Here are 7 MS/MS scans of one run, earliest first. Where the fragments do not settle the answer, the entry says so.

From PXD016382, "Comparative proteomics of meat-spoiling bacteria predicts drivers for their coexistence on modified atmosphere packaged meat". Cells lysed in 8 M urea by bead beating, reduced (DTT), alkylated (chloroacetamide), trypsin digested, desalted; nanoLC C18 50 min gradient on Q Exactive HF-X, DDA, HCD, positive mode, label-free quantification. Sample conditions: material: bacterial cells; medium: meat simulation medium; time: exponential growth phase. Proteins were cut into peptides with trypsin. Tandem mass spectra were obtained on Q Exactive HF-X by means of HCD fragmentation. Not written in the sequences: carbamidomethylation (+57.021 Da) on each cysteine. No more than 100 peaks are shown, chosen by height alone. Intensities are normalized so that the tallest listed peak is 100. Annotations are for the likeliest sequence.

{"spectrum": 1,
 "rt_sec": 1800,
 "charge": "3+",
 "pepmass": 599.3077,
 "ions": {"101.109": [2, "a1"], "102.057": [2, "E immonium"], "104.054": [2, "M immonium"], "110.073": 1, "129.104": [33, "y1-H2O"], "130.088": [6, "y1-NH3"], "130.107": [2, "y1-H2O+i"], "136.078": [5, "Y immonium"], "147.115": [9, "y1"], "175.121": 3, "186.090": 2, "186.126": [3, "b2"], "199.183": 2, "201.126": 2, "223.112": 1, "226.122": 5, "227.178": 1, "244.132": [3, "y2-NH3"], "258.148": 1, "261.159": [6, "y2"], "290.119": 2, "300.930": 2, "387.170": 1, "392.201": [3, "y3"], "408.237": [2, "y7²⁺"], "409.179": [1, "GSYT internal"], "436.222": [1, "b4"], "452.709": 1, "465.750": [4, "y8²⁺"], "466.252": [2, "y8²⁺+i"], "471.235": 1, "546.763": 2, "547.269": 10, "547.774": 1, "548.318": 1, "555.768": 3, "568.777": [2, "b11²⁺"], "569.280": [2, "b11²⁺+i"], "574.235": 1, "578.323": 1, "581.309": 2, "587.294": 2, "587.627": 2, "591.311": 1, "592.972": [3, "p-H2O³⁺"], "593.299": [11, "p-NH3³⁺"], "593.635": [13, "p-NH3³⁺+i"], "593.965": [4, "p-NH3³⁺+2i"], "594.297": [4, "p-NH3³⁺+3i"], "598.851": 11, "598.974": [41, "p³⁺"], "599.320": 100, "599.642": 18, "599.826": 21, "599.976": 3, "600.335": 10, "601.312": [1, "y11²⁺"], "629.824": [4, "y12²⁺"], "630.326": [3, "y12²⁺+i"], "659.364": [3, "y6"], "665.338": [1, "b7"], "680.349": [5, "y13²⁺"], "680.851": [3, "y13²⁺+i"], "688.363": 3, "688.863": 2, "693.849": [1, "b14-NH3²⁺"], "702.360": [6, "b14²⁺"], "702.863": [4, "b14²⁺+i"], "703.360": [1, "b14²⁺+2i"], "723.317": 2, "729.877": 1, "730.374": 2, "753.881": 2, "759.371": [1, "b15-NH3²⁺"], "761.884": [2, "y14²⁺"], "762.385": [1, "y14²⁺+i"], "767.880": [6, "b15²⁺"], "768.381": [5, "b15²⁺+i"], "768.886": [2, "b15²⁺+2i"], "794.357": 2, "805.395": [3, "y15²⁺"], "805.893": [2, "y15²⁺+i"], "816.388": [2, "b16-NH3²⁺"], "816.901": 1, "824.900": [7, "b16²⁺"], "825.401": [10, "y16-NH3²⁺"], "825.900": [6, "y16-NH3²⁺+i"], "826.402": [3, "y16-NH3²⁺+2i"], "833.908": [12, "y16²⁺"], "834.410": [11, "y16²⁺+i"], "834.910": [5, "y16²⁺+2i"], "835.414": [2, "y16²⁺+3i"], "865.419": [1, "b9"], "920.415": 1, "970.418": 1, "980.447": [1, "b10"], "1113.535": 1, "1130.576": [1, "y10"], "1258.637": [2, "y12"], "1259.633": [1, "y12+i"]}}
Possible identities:
1. KGSYTGAAEDRPGLMNK selected as M+1: 0.99
PTMs: none
Elemental formula: C75H123N23O26S
Share of listed intensity explained: 55%
Bonds covered: 13 of 16
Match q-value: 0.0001

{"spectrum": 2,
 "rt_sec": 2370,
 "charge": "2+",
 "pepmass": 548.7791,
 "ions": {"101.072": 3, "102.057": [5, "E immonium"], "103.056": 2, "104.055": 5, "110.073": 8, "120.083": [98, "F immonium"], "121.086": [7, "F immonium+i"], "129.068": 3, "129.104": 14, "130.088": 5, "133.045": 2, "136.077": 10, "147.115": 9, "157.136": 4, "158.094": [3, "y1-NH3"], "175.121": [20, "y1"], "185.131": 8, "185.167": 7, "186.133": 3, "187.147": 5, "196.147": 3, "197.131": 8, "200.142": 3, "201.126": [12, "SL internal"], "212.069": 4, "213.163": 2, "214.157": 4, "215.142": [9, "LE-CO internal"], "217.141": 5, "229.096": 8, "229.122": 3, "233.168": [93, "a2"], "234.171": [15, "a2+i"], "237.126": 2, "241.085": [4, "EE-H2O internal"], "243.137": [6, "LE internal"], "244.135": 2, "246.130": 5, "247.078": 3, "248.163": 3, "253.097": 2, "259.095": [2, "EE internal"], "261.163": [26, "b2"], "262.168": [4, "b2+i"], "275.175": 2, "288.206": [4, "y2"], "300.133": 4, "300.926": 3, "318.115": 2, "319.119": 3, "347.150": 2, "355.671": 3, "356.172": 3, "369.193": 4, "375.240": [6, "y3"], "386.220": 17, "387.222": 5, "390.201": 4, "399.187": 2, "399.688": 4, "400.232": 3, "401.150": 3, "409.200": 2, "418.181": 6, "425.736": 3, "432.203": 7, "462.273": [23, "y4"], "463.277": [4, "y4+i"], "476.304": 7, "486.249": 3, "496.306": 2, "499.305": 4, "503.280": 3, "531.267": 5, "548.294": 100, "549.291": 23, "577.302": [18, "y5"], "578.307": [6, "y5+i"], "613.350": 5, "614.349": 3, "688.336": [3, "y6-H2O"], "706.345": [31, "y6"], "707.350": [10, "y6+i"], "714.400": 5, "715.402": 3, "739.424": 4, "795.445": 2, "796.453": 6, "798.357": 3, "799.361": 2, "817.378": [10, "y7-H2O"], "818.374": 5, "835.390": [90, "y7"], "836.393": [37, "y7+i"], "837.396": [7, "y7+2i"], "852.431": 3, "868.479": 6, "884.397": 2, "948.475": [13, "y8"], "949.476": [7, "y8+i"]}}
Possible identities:
1. FLEEDSSLR selected as M+1: 0.99
PTMs: none
Elemental formula: C47H74N12O18
Share of listed intensity explained: 57%
Bonds covered: 8 of 8
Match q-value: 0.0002

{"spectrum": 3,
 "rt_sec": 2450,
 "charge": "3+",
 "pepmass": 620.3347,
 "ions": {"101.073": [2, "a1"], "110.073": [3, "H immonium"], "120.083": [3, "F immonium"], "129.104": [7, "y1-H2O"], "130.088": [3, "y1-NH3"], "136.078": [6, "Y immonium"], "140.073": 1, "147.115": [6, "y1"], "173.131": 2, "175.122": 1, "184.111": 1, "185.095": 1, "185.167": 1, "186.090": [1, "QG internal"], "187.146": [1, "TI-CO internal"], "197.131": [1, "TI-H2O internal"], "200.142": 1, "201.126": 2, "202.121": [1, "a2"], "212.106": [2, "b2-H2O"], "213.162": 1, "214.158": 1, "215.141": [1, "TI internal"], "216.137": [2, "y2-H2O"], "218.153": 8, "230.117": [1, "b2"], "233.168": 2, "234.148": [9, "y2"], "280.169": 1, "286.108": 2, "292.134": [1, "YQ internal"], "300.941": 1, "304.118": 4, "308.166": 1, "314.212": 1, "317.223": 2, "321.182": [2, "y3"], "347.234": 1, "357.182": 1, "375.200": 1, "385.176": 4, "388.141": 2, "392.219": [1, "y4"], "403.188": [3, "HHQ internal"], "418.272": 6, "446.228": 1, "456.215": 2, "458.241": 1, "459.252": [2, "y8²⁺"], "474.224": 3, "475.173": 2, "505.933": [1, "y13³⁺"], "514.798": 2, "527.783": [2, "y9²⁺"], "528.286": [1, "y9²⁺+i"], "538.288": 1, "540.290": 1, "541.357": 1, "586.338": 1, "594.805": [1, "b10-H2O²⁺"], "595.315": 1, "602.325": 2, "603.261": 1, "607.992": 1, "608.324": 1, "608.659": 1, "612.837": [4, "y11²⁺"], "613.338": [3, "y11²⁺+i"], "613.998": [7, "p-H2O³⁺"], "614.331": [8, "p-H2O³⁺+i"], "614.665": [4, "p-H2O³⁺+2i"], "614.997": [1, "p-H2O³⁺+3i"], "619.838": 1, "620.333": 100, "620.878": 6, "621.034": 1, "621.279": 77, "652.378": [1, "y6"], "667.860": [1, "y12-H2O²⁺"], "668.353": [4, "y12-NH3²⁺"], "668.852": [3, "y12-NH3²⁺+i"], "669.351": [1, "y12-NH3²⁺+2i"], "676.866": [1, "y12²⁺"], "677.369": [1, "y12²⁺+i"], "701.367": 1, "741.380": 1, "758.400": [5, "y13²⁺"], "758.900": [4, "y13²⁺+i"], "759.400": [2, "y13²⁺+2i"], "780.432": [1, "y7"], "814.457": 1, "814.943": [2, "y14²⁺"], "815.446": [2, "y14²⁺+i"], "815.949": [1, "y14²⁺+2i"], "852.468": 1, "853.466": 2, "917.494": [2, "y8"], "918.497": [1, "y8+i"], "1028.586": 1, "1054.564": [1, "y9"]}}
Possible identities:
1. QTIYQGLHHQFLASSK selected as M+1: 0.99
PTMs: none
Elemental formula: C84H128N24O24
Share of listed intensity explained: 31%
Bonds covered: 12 of 15
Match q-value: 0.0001

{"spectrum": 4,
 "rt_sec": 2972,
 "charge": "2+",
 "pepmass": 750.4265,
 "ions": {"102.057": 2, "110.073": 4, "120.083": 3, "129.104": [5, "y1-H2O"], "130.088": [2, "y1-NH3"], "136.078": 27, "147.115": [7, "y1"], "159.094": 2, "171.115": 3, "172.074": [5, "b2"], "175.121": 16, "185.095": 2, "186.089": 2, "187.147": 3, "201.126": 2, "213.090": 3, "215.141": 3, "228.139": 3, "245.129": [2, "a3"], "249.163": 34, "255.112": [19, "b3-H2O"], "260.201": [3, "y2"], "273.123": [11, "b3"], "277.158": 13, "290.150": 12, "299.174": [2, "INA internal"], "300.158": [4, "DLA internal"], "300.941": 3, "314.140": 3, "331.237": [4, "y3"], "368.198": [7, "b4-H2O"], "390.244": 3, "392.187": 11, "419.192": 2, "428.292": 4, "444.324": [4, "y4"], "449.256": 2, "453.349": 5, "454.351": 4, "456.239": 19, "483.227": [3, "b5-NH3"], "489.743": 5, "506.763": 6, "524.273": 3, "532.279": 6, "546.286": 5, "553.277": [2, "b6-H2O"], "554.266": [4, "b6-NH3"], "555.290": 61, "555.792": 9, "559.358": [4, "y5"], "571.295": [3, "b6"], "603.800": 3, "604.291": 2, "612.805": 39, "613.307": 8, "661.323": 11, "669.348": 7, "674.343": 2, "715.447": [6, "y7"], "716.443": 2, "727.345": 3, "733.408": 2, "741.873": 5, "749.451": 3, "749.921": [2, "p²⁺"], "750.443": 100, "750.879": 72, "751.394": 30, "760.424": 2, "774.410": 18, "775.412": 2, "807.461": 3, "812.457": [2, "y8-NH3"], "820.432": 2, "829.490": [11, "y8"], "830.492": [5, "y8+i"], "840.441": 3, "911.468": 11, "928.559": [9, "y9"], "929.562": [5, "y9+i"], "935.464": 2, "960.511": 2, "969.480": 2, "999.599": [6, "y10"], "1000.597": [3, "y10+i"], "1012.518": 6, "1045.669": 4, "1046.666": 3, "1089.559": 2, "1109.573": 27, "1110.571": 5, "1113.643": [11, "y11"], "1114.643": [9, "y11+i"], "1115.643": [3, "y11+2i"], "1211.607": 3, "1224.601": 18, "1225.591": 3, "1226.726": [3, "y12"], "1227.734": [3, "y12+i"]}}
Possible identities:
1. NGTINAVNGVDLAIK selected as M+1: 0.99
PTMs: none
Elemental formula: C64H111N19O22
Share of listed intensity explained: 20%
Bonds covered: 12 of 14
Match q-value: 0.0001

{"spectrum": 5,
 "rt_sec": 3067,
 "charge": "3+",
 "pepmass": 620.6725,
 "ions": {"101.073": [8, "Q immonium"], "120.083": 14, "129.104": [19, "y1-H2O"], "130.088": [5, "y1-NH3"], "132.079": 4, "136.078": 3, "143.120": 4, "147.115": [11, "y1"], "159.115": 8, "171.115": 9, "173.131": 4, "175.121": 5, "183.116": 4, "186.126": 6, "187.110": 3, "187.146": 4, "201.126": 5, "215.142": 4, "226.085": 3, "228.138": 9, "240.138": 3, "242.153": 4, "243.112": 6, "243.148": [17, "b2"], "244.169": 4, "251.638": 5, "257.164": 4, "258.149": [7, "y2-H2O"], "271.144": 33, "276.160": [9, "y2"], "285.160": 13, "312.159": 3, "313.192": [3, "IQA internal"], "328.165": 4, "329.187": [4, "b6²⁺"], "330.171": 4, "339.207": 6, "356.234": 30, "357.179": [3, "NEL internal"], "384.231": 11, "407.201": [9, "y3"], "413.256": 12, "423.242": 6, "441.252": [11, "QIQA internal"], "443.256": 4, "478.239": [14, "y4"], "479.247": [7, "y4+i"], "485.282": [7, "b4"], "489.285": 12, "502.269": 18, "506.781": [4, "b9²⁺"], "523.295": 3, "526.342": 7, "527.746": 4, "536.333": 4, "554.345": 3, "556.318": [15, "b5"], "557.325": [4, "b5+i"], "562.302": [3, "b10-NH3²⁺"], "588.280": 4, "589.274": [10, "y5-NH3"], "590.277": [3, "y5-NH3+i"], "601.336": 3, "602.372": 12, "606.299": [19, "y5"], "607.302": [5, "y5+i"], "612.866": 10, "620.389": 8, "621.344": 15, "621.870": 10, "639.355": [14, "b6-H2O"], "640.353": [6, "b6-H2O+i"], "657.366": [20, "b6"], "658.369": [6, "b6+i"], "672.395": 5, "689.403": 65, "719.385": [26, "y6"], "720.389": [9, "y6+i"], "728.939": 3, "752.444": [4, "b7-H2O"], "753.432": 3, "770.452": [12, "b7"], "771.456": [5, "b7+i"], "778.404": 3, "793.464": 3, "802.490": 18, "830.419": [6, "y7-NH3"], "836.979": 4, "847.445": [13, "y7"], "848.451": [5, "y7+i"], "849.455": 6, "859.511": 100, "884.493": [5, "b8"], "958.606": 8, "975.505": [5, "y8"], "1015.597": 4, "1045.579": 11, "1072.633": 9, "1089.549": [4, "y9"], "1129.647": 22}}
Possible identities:
1. KNELATLNQQIQAMEK selected as M+1: 0.99
PTMs: none
Elemental formula: C78H135N23O27S
Share of listed intensity explained: 35%
Bonds covered: 13 of 15
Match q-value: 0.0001

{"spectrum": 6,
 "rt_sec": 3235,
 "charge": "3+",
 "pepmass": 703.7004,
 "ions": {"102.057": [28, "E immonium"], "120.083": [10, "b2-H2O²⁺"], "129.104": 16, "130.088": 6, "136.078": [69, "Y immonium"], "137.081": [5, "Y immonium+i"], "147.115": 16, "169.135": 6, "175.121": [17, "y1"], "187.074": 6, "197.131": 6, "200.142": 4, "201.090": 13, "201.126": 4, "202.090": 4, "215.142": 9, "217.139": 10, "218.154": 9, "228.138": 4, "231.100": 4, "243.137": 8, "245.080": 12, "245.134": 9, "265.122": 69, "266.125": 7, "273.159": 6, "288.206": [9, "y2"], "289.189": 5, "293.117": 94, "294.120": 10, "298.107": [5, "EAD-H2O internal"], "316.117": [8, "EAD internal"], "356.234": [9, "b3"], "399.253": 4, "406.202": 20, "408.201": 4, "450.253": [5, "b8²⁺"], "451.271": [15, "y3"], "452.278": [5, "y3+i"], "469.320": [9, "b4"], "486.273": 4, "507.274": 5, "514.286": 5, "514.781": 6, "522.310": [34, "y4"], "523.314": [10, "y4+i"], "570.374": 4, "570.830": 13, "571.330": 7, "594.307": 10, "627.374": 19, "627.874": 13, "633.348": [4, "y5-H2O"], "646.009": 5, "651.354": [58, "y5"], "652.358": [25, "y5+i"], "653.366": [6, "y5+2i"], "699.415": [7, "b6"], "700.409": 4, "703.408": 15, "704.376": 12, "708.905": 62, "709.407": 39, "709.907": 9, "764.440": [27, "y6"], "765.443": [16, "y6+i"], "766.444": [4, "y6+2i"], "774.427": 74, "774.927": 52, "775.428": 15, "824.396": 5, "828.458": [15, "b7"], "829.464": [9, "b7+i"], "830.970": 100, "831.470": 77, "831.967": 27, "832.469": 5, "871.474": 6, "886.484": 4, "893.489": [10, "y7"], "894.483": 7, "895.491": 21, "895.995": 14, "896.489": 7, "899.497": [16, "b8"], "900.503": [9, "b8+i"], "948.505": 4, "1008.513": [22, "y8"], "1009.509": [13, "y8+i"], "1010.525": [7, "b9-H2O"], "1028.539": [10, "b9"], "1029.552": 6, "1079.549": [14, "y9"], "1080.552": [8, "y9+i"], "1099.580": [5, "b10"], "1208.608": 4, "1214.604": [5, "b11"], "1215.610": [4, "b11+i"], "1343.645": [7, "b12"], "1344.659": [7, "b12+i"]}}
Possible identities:
1. KQVLTEEAEADEIEAYLR selected as M+2: 0.99
PTMs: none
Elemental formula: C91H147N23O34
Share of listed intensity explained: 35%
Bonds covered: 14 of 17
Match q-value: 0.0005

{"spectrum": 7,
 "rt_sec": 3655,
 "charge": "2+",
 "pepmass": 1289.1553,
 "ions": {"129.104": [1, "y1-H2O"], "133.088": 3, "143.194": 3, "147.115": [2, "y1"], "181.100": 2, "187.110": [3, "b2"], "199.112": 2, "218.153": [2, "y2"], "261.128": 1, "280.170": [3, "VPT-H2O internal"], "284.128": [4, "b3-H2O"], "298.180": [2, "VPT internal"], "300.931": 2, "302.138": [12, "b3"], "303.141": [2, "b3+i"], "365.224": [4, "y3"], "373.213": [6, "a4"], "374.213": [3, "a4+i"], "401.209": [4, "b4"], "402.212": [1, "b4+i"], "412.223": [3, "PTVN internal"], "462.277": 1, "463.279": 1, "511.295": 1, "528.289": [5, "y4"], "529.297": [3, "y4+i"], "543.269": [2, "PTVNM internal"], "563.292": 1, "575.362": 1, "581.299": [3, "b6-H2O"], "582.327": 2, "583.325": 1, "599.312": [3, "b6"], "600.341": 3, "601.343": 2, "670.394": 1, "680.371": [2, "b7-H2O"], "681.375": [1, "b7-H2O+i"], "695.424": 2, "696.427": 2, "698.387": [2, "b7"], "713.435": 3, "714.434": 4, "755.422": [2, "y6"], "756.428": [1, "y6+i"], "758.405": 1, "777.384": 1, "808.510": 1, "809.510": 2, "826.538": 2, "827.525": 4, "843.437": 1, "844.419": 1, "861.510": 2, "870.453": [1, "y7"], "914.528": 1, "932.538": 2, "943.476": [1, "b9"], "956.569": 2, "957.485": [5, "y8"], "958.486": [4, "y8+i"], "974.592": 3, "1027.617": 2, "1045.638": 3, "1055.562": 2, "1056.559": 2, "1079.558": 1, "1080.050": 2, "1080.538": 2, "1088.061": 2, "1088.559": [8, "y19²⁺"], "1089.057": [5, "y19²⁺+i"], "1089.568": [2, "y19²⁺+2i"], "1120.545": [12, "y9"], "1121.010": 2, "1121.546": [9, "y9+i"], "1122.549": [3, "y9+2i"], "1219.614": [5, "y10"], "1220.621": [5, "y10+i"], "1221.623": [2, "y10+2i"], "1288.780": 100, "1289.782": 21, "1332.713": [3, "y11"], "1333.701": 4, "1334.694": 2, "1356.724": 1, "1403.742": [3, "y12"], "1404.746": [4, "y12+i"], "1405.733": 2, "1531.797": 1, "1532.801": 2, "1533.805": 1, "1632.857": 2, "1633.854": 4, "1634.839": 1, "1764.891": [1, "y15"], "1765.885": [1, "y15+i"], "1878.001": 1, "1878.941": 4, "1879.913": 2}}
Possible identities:
1. VSDVPTVNMTQ[+0.9840]ALVYSDNIYFAK selected as M+1: 0.80
2. VSDVPTVNMTQALVYSDNIYFAK selected as M+2: 0.10
3. another sequence or form: 0.10
The 1 Da shift has two readings: isotope or deamidation.